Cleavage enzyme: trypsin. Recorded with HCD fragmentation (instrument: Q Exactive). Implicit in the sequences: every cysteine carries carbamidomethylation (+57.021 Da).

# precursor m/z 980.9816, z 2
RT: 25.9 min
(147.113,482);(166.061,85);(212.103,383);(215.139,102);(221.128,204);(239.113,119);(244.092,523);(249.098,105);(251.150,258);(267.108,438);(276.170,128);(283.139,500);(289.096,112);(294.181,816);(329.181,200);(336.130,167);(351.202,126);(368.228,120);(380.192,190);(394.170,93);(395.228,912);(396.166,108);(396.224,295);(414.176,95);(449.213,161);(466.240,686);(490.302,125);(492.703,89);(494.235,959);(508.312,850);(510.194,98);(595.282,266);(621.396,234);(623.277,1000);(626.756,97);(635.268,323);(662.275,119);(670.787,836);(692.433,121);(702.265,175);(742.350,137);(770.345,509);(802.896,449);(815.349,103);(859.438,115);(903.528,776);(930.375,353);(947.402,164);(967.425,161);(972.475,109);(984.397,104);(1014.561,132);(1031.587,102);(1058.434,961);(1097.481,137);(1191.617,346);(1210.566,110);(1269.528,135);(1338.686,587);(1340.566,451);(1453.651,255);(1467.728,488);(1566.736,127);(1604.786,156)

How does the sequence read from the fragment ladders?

For the precursor at m/z 980.9816 in charge state 2+, the neutral mass is 1959.949 Da.

Take water plus a proton (19.018) as the start and read the y series from the C-terminus:
y1 147.113: +128.095 = K
y2 294.181: +147.068 = F
y3 395.228: +101.047 = T
y4 508.312: +113.084 = L/I
y5 621.396: +113.084 = L/I
y6 692.433: +71.037 = A
y8 903.528: +211.095 = tentatively N + P, order unknown
y9 1031.587: +128.059 = Q
y10 1191.617: +160.030 = C(+57.02)
y11 1338.686: +147.069 = F
y12 1467.728: +129.042 = E
y13 1604.786: +137.058 = H
Taking the last y ion from MH+ leaves 356.17 = unidentified residues

b series (read from the N-terminus; start 1.007, a proton):
b 244.092: +243.085 = tentatively D + Q, or E + N, or G + W, order unknown
b 494.235: +250.143 = tentatively H + L/I, order unknown
b 623.277: +129.042 = E
b 770.345: +147.068 = F
b 930.375: +160.030 = C(+57.02)
b 1058.434: +128.059 = Q
b 1269.528: +211.094 = tentatively N + P, order unknown
b 1340.566: +71.038 = A
b 1453.651: +113.085 = L/I
b 1566.736: +113.085 = L/I
From the final b ion to the whole peptide (MH+ minus water): 376.21 = unidentified residues

b 244.092 plus y 1604.786 differs from the neutral mass plus two protons by 113.09 = L/I

The steps fix (243.085 Da)LHEFCQ(211.094 Da)ALLTFK, where a mass stands for residues that they leave open. Mass does not tell L from I, so L stands for either.

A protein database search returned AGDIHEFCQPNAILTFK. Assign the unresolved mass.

- AGD: calculated 243.086, observed 243.085
- PN: calculated 211.096, observed 211.094
The peptide's calculated mass is 1959.951 Da.

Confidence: high
Annotation: y1 (147.113) | int PN (212.103) | int LT (215.139) | int HE-28 (239.113) | b3 (244.092) | int HE-18 (249.098) | int IH (251.150) | int HE (267.108) | y2-18 (276.170) | int PNA (283.139) | int CQ (289.096) | y2 (294.181) | int IHE (380.192) | y3 (395.228) | int HEF-18 (396.166) | int PNAI (396.224) | int HEF (414.176) | a5 (466.240) | y4-18 (490.302) | b5 (494.235) | y4 (508.312) | a6 (595.282) | y5 (621.396) | b6 (623.277) | b11-17^2 (626.756) | b11^2 (635.268) | b12-17^2 (662.275) | b12^2 (670.787) | y6 (692.433) | a7 (742.350) | b7 (770.345) | y13^2 (802.896) | y14^2 (859.438) | y8 (903.528) | b8 (930.375) | prec-17^2 (972.475) | y9-17 (1014.561) | y9 (1031.587) | b9 (1058.434) | y10 (1191.617) | b11 (1269.528) | y11 (1338.686) | b12 (1340.566) | b13 (1453.651) | y12 (1467.728) | b14 (1566.736) | y13 (1604.786)